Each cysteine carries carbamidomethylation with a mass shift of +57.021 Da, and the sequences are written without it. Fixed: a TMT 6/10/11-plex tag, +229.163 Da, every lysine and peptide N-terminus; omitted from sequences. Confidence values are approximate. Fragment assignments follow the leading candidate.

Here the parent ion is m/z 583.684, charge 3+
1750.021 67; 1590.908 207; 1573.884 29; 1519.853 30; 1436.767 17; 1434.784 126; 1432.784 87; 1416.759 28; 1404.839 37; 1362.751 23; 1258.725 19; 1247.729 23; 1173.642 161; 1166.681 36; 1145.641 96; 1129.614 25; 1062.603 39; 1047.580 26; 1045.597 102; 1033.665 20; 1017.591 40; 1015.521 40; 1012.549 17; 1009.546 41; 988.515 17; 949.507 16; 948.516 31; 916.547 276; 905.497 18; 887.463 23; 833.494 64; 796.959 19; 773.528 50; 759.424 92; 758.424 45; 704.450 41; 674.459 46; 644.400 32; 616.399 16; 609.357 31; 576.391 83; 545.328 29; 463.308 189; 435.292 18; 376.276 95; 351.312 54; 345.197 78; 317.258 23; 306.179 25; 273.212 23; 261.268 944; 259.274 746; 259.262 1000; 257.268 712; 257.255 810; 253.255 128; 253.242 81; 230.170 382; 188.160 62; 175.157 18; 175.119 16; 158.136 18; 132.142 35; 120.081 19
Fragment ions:
y1 +K	376.276
y2 +S	463.308
y3 +I	576.391
y4 +Q	704.450
y5 +E	833.494
y6 +D	948.516
y7 +V	1047.580
y8 +K	1404.839
b1 +D	345.197
b4 +KVD	916.547
b5 +E	1045.597
b6 +Q	1173.642
a2	674.459
a3	773.528
a5	1017.591
intact tag	230.170
Best candidate: DKVDEQISK, probability 99%
Modified residues: only the fixed ones | Calculated mass: 1748.0288 Da | Cleavages seen: 8 of 8 | Protein match: Tetraspanin (MGAL_10B080476, A0A8B6HS44) | Location: 108-116 | Stretches of unproven order: none

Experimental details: The origin of the sample is Mytilus galloprovincialis. Recorded for this sample: material: oocytes; multiplexed conditions: seawater control, DMSO 1.5 M, ethylene glycol 1.5 M, each cryoprotectant with flash freezing or monitored slow freezing; fraction: 4. Proteins were digested with trypsin. Instrument: LTQ Orbitrap Elite.